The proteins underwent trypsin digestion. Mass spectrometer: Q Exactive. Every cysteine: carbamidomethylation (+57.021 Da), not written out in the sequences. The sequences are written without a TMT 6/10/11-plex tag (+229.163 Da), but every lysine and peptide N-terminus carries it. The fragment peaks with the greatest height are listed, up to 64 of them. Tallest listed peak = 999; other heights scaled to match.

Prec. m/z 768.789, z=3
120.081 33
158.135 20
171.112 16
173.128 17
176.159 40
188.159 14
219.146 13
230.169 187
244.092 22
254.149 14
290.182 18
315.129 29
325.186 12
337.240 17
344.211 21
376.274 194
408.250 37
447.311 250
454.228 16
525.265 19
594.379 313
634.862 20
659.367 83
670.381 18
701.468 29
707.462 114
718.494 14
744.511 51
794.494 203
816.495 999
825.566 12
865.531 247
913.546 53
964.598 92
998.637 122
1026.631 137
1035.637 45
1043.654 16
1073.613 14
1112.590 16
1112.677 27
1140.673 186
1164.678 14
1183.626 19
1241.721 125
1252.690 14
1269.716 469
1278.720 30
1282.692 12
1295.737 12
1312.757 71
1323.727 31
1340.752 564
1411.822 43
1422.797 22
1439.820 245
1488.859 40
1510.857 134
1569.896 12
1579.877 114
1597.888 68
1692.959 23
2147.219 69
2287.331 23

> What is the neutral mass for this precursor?
2303.345 Da. Working: subtract the proton mass 1.00728 from the m/z, then multiply by 3.

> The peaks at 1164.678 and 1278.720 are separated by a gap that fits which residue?
Here the gap is 114.042, a match for asparagine (N) with its residue mass of 114.043.

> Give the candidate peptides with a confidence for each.
  NKDPINEAVASLFAK: 0.99

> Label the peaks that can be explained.
immonium F = 120.081, int AV = 171.112, cleaved tag = 230.169, int NE = 244.092, int NEA = 315.129, int PIN = 325.186, b1 = 344.211, y1 = 376.274, y2 = 447.311, int PINE = 454.228, int PINEA = 525.265, y3 = 594.379, b2 = 701.468, y4 = 707.462, y5 = 794.494, b3 = 816.495, y6 = 865.531, b4 = 913.546, y7 = 964.598, a5 = 998.637, b5 = 1026.631, y8 = 1035.637, a6 = 1112.677, b6 = 1140.673, y9 = 1164.678, a7 = 1241.721, b7-NH3 = 1252.690, b7 = 1269.716, y10 = 1278.720, a8 = 1312.757, b8-NH3 = 1323.727, b8 = 1340.752, a9 = 1411.822, b9-NH3 = 1422.797, b9 = 1439.820, y12 = 1488.859, b10 = 1510.857, a11 = 1569.896, b11-H2O = 1579.877, b11 = 1597.888, b12-H2O = 1692.959

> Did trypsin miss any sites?
1 (after K2).